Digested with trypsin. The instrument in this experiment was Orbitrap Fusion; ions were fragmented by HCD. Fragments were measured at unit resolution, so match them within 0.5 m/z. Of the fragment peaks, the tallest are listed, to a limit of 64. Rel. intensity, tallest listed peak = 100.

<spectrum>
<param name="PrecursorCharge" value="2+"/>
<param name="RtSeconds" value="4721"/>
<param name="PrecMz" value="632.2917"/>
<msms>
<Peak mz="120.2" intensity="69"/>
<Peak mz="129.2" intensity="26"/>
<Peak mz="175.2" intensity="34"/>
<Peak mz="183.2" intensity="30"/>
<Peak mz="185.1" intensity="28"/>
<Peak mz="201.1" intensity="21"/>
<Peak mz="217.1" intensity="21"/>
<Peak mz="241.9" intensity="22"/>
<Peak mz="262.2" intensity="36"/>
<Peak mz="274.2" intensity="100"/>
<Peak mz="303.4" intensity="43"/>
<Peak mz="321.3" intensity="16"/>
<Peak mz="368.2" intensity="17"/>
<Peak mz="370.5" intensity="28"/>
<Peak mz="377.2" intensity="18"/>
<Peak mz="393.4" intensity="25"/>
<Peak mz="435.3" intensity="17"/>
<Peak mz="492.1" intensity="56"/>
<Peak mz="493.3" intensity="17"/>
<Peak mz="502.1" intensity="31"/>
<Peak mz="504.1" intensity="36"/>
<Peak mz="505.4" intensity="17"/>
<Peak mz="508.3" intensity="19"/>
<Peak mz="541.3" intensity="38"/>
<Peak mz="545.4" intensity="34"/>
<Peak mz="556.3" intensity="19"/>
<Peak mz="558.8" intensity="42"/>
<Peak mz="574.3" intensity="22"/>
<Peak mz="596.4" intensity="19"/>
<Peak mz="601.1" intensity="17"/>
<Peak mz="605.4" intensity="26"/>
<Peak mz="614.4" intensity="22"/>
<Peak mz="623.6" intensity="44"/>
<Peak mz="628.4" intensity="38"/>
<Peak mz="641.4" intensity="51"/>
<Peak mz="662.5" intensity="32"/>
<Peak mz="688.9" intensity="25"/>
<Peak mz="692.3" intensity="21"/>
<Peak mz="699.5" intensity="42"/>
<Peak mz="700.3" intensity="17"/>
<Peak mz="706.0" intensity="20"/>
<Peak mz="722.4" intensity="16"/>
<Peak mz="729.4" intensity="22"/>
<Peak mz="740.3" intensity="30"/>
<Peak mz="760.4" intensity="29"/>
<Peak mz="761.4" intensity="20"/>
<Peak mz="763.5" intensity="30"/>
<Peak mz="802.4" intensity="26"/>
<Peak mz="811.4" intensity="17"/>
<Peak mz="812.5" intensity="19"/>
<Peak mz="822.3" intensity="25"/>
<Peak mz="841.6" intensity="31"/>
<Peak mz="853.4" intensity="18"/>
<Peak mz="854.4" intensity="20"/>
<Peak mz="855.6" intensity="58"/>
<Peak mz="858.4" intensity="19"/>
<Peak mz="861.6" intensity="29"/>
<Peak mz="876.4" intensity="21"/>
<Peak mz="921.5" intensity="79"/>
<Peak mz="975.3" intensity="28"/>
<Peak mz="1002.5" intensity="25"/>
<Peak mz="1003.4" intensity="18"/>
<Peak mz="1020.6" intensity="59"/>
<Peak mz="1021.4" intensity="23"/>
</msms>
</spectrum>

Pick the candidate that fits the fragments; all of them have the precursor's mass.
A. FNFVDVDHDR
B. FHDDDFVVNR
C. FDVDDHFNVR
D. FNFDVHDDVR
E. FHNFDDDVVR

Best fit: D

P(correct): 99%
Explained peaks: 175.2 is y1, 274.2 is y2, 504.1 is y4, 641.4 is y5, 321.3 is y5^2, 740.3 is y6, 855.6 is y7, 1002.5 is y8, 502.1 is y8^2, 558.8 is y9^2, 262.2 is b2, 760.4 is b6, 545.4 is b9^2, 722.4 is y6-18, 605.4 is b5-18, 858.4 is b7-17, 623.6 is prec-18^2, 1003.4 is y8 isotope